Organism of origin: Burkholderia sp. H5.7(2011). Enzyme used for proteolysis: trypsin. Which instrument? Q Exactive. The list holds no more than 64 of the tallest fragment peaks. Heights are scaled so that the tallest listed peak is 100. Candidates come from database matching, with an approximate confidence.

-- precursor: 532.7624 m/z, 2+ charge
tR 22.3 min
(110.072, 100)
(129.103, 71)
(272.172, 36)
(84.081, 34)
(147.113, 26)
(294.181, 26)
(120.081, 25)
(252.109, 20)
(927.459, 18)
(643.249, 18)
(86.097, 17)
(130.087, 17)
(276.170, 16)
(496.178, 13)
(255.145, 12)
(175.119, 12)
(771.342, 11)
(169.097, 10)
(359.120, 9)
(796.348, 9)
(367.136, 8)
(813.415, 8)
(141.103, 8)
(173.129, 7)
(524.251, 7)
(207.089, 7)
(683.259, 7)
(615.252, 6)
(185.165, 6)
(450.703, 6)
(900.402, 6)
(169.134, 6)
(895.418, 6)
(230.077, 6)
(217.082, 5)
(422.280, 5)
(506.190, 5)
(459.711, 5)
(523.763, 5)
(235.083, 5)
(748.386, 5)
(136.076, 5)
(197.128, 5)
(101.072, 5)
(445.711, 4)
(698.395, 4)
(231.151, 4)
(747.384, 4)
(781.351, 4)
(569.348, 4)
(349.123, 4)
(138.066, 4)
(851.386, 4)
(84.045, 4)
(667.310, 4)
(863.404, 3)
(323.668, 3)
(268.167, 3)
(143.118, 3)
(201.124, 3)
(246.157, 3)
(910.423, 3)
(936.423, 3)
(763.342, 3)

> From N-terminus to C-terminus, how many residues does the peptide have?
The peptide is 8 residues long.

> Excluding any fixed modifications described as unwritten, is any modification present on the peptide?
No reportable modification.

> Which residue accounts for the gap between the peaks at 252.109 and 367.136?
The two peaks differ by 115.027; this matches aspartate (D), residue mass 115.027.

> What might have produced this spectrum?
HNDEFKFK - 99%

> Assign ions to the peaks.
147.113 -> y1 | 294.181 -> y2 | 422.280 -> y3 | 569.348 -> y4 | 813.415 -> y6 | 927.459 -> y7 | 252.109 -> b2 | 367.136 -> b3 | 496.178 -> b4 | 643.249 -> b5 | 771.342 -> b6 | 459.711 -> b7++ | 129.103 -> y1-H2O | 130.087 -> y1-NH3 | 276.170 -> y2-H2O | 910.423 -> y7-NH3 | 235.083 -> b2-NH3 | 349.123 -> b3-H2O | 900.402 -> b7-H2O | 450.703 -> b7-H2O++ | 615.252 -> a5 | 524.251 -> p-NH3++ | 230.077 -> internal ND | 359.120 -> internal NDE | 506.190 -> internal NDEF | 84.045 -> immonium E-H2O | 84.081 -> immonium K-NH3 | 110.072 -> immonium H | 120.081 -> immonium F